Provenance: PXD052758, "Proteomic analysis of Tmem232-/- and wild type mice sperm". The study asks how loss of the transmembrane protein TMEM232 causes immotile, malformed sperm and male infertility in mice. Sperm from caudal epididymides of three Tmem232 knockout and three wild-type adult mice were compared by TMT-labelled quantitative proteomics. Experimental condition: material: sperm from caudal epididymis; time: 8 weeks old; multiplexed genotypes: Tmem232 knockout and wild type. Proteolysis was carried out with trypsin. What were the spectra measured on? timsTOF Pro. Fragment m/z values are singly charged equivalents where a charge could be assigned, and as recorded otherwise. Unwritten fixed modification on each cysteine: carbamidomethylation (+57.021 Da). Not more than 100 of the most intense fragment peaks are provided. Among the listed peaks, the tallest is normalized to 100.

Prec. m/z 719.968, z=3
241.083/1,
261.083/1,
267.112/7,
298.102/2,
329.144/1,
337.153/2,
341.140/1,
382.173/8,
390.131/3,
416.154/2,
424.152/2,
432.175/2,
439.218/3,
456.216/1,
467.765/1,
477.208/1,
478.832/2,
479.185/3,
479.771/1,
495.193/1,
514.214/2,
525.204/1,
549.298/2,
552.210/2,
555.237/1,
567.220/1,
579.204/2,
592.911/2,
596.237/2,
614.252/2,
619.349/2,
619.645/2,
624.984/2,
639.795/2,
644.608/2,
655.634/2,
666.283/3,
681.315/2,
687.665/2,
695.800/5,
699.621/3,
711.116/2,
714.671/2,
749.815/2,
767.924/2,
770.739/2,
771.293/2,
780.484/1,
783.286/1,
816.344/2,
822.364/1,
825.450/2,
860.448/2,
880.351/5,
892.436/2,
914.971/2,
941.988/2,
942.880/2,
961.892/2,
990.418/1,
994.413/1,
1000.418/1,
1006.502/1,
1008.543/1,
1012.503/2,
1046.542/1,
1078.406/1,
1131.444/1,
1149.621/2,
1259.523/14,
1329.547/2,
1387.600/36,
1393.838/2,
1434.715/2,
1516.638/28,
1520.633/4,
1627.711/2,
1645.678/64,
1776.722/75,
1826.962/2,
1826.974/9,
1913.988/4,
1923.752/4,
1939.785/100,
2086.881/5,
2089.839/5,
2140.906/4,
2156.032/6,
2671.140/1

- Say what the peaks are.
  439.218 (y3); 1259.523 (y9); 1387.600 (y11); 1516.638 (y12); 1645.678 (y13); 1776.722 (y14); 592.911 (y14+++); 1939.785 (y15); 2086.881 (y16); 382.173 (b3); 771.293 (b6); 822.364 (y6-NH3); 749.815 (y12-H2O++); 880.351 (y14-NH3++); 961.892 (y15-NH3++); 390.131 (internal MEE); 424.152 (internal YME)

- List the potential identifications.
  AFYMEEGAPYCERDYEK
Assignment confidence: 99%